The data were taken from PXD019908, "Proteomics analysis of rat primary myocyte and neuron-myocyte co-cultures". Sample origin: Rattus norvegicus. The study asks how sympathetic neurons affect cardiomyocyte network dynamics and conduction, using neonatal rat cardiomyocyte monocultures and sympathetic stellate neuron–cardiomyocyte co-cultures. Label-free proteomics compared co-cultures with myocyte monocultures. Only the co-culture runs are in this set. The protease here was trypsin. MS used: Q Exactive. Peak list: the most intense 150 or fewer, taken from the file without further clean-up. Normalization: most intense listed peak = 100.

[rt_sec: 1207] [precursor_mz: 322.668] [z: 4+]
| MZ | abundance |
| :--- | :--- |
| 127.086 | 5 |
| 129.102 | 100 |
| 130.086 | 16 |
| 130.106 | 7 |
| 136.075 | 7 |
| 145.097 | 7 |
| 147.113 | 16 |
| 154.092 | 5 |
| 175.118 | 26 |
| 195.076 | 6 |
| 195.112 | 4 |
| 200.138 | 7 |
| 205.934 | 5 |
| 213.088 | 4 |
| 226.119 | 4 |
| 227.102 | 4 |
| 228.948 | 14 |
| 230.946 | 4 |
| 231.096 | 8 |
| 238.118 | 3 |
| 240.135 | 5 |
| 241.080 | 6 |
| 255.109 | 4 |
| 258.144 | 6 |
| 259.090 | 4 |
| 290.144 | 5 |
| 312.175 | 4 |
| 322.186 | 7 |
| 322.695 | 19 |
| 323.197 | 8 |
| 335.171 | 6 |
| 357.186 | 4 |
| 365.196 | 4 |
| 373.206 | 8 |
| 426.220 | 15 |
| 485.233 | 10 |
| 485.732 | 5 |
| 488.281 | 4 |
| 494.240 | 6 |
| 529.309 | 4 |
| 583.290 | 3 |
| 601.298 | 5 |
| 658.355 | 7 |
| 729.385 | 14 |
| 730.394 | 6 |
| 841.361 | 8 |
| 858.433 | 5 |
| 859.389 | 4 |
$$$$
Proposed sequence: TAKEEAERPEK, 99%
Formula: C53H90N16O21; Share of listed intensity explained: 52%; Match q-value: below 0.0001; From protein: Glucosidase 2 subunit beta (Prkcsh, F7EM53); Residues: 177-187; Precursor neutral mass: 1286.643 Da
Peak labels:
  129.102 y1-18
  130.086 y1-17
  130.106 y1-18 iso1
  145.097 a2
  147.113 y1
  258.144 y2-18
  357.186 int(AER)
  365.196 y6^2
  373.206 y3
  485.233 y8-18^2
  485.732 y8-18^2 iso1
  494.240 y8^2
  529.309 y4
  658.355 y5
  729.385 y6
  730.394 y6 iso1
  858.433 y7